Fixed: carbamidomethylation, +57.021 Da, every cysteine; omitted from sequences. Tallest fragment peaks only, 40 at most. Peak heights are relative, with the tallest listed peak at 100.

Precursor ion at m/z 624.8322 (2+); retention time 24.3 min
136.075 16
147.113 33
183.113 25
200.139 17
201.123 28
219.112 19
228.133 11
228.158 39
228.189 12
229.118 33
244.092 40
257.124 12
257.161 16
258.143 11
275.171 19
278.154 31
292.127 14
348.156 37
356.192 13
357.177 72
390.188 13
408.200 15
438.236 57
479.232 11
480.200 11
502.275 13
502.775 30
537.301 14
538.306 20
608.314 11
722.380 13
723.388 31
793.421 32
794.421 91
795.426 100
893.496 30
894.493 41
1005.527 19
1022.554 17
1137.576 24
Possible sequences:
#1 LDQVANAVYQK [99%]
PTMs: none
Formula: C55H89N15O18
Calculated mass: 1247.6510 Da
Error: -0.9 ppm
Intensity explained: 34%
Bond coverage: 8 of 10
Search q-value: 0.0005
Neutral mass: 1247.650 Da
Residues whose order the peaks leave open: L1-D2, N6-A7
Annotated peaks: {"y1 +K": 147.11, "y2 +Q": 275.17, "y3 +Y": 438.24, "y4 +V": 537.30, "y6 +NA": 722.38, "y7 +A": 793.42, "b2 +LD": 229.12, "b3 +Q": 357.18, "y2-H2O": 257.16, "y2-NH3": 258.14, "a2": 201.12, "internal ANA": 257.12, "internal VANA": 356.19, "Imm-Y": 136.08}

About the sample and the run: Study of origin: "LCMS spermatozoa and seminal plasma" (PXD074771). Taxon: Equus caballus. Sample conditions: material: spermatozoa (semen pellet). Digested with trypsin. The mass spectrometer used was Q Exactive HF, with HCD as the fragmentation method.